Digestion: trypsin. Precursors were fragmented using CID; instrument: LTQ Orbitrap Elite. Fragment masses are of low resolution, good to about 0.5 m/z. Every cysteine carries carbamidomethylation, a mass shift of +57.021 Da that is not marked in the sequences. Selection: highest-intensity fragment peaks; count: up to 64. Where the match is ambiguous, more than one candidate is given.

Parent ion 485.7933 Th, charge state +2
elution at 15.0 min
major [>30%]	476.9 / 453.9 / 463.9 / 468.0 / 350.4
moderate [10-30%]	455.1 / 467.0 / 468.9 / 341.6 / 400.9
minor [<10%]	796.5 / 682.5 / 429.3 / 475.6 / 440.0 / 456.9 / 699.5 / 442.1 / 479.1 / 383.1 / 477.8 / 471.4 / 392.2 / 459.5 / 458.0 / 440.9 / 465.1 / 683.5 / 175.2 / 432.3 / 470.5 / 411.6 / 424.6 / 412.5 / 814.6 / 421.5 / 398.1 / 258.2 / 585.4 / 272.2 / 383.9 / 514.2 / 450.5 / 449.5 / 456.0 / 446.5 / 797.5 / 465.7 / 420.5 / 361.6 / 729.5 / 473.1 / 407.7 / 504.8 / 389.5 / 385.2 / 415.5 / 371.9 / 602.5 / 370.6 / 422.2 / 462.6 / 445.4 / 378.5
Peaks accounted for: 175.2 y1, 272.2 b3, 350.4 y6²⁺, 400.9 y7²⁺, 422.2 b5-H2O, 429.3 y8²⁺, 432.3 y3, 476.9 p-H2O²⁺, 602.5 y5, 682.5 y6-NH3, 683.5 y6-NH3 iso1, 699.5 y6, 796.5 b8, 797.5 b8 iso1
Sequence: IGTPAVTRR, probability 99%
Modifications: none
Chemical formula: C41H75N15O12
Precursor mass error: +0.1 ppm
Matched intensity: 34%
Observed mass: 969.572 Da
Order not fixed by the main ion series: A5-V6, T7-R8